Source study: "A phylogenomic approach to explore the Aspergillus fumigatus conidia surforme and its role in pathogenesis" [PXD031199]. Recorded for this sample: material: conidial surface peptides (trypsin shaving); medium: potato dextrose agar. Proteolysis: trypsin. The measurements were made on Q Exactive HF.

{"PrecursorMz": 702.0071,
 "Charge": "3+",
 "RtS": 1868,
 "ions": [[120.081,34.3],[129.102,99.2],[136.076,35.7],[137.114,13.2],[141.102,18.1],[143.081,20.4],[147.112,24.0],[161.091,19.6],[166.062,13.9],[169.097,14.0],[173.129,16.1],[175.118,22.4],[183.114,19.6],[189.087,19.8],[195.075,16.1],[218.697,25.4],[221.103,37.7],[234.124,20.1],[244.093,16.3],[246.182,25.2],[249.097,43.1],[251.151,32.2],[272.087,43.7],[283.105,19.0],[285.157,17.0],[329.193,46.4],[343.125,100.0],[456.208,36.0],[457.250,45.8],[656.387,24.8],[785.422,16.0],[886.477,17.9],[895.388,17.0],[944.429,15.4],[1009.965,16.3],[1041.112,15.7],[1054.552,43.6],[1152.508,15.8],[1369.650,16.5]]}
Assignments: 175.118 [y1] | 457.250 [y4] | 656.387 [y6] | 785.422 [y7] | 886.477 [y8] | 1054.552 [y10] | 189.087 [b2] | 343.125 [b4-NH3] | 161.091 [a2] | 285.157 [int. NAV] | 136.076 [imm. Y]
Possible identities:
1. STGNQNAVYDPATEAKPQGR, fairly confident
Modified residues: none; Molecular formula: C87H138N28O33; Calculated mass: 2102.9981 Da; Error: +0.6 ppm; Bonds covered: 7 of 19; Neutral mass: 2102.999 Da